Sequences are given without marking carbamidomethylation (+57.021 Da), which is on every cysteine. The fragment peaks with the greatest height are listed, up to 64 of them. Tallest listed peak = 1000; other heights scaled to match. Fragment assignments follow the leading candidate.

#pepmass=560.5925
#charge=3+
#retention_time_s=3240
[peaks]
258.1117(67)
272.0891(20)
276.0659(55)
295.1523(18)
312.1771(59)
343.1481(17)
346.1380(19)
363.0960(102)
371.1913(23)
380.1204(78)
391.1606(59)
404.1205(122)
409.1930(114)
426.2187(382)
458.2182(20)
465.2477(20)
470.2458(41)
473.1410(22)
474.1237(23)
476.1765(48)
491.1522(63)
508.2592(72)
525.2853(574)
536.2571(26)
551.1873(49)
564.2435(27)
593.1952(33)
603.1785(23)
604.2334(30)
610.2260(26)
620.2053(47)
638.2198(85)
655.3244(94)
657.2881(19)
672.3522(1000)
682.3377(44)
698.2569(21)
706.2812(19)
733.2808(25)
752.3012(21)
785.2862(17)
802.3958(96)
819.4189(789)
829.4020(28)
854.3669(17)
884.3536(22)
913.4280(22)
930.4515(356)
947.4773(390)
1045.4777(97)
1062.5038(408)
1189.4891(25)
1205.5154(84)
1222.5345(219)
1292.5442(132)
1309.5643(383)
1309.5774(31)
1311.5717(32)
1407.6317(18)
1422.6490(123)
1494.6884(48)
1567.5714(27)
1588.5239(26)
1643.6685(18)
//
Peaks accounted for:
* 312.1771 = y2
* 426.2187 = y3
* 525.2853 = y4
* 672.3522 = y5
* 819.4189 = y6
* 947.4773 = y7
* 1062.5038 = y8
* 1222.5345 = y9
* 1309.5774 = y10
* 1422.6490 = y11
* 371.1913 = b4
* 458.2182 = b5
* 733.2808 = b7
* 295.1523 = y2-NH3
* 409.1930 = y3-NH3
* 508.2592 = y4-NH3
* 655.3244 = y5-NH3
* 802.3958 = y6-NH3
* 930.4515 = y7-NH3
* 1045.4777 = y8-NH3
* 1205.5154 = y9-NH3
* 1292.5442 = y10-NH3
* 363.0960 = int(SCD)
* 391.1606 = int(DQF)
* 404.1205 = int(CDQ)
* 476.1765 = int(LSCD)
* 491.1522 = int(SCDQ)
* 551.1873 = int(CDQF)
Peptide candidates:
1. DAALSCDQFFVNHR (99%)
Formula: C72H106N22O23S | Bonds covered: 10 of 13 | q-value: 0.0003 | From protein: Small ribosomal subunit protein uS2 (rpsB, P0A7V2) | Residues: 82-95 | Species: Escherichia coli | Precursor neutral mass: 1678.756 Da | Residues the ladder does not order: D1-A3, H13-R14

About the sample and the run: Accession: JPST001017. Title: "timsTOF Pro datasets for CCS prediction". Species: Escherichia coli. Recorded for this sample: run type: fraction series; extract: tryptic digest, SCX StageTip fractionation; fraction: SCX fraction 1. Digestion protease: trypsin. Data were collected on timsTOF Pro.